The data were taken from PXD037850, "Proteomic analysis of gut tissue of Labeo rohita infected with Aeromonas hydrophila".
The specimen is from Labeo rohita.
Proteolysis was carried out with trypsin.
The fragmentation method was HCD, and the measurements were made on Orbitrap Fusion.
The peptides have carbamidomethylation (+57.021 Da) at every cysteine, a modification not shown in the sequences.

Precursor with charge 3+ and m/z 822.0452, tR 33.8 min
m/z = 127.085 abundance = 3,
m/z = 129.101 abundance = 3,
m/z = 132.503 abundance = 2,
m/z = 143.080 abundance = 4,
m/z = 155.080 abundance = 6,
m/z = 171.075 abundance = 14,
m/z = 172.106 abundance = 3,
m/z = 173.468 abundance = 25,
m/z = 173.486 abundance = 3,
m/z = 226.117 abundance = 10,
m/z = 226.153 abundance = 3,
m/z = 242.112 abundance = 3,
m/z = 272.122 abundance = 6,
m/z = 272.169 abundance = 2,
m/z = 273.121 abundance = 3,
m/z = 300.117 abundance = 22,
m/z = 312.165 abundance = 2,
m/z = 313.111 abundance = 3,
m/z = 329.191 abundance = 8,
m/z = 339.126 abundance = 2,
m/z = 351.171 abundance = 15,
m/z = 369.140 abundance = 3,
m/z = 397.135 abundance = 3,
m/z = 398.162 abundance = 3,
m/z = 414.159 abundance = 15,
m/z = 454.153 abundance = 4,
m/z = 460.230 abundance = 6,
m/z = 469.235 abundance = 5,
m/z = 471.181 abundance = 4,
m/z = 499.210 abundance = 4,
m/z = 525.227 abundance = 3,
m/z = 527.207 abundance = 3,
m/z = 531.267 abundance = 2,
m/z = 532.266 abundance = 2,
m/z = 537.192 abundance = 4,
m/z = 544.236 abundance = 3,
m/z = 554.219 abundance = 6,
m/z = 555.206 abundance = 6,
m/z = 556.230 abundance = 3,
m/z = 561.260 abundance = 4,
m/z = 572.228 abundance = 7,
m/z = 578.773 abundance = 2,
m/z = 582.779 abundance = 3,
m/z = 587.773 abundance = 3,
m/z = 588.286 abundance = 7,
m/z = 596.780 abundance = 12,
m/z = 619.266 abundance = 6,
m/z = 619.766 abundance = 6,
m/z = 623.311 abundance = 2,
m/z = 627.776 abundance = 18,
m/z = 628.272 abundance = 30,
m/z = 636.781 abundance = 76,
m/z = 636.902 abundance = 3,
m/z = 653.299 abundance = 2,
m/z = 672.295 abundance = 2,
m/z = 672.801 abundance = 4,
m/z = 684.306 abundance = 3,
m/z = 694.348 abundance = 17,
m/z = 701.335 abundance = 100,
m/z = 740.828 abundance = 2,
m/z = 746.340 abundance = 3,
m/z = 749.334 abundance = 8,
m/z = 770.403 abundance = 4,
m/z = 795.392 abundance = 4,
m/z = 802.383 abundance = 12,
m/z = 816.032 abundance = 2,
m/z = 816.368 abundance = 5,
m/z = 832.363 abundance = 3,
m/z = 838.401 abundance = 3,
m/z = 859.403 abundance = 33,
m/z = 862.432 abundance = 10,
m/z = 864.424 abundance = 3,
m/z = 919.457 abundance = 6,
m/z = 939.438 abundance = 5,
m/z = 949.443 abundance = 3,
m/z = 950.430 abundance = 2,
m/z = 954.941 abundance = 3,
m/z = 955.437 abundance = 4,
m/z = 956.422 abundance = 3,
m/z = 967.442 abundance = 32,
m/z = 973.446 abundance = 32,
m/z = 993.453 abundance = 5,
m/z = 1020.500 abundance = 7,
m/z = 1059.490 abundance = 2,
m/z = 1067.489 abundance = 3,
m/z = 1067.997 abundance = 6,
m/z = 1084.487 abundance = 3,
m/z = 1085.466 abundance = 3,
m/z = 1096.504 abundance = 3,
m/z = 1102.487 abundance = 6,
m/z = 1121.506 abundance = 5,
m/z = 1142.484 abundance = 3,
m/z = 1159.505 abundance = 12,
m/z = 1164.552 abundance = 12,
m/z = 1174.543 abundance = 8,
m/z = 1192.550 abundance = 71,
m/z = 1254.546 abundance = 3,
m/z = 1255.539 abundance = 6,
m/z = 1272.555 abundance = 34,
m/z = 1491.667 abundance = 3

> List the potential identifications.
GDTGPAGPKGEPGAP(+15.99)GENGTP(+15.99)GAMGPR [highly likely, 90%]

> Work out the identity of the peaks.
701.335 → y7
636.781 → y13(2+)
1192.550 → b14
1272.555 → y13
859.403 → y9
973.446 → y10
967.442 → b11
628.272 → y13-17(2+)
300.117 → P(+15.99)GE internal
627.776 → y13-18(2+)
351.171 → y7(2+)
414.159 → P(+15.99)GEN internal
171.075 → P(+15.99)G internal
1159.505 → y12
596.780 → b14(2+)
802.383 → y8
1164.552 → a14
226.117 → GPA internal
329.191 → y3
749.334 → y16(2+)
1174.543 → b14-18
572.228 → P(+15.99)GENGT internal
588.286 → y6
272.122 → GTP(+15.99) internal
460.230 → y4
1255.539 → y13-17
1067.997 → y23(2+) isotope
155.080 → GP internal
1102.487 → y11
816.368 → parent-17(3+)
1121.506 → b13
672.801 → b16-18(2+)
955.437 → y10-18
471.181 → P(+15.99)GENG internal
499.210 → b6
143.080 → P(+15.99)G-28 internal
561.260 → b13(2+)
1142.484 → y12-17
556.230 → b7
746.340 → b17(2+)
587.773 → b14-18(2+)
956.422 → y10-17
226.153 → PK internal
525.227 → PGAP(+15.99)GE internal
1067.489 → y23(2+)
1254.546 → y13-18
838.401 → b10
684.306 → y7-17
1491.667 → b17
242.112 → GAP(+15.99) internal
954.941 → y20(2+)
313.111 → b4-18
1085.466 → y11-17
127.085 → GP-28 internal
1084.487 → y11-18
672.295 → y14(2+)
312.165 → y3-17
740.828 → y16-17(2+)
531.267 → y5
816.032 → parent-18(3+)
272.169 → y2
653.299 → b15(2+)